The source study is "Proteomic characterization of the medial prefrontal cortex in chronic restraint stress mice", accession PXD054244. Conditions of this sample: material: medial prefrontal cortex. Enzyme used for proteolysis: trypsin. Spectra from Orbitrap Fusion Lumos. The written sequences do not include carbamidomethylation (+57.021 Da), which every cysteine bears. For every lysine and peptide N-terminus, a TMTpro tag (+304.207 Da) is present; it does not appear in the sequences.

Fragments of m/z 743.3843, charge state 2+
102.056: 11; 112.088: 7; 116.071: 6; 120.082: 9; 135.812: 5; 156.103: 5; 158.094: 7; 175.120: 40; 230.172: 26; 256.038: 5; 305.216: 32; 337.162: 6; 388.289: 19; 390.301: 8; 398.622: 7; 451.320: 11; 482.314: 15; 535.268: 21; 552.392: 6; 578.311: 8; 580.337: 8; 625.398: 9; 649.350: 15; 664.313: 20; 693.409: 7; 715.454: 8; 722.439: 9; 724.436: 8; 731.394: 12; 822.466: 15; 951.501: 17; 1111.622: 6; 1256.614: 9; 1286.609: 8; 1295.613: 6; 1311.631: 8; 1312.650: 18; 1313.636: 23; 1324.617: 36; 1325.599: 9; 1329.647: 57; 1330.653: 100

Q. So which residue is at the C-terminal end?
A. Arginine, i.e. R.

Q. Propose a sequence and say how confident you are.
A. {"TSSLEEMTQR": "99%"}

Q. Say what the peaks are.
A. 175.120 is y1 | 535.268 is y4 | 664.313 is y5 | 580.337 is b3 | 693.409 is b4 | 822.466 is b5 | 951.501 is b6 | 1311.631 is b9 | 158.094 is y1-17 | 102.056 is immonium E | 112.088 is immonium R-17 | 305.216 is whole tag

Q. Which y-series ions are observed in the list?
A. y1, y4 and y5.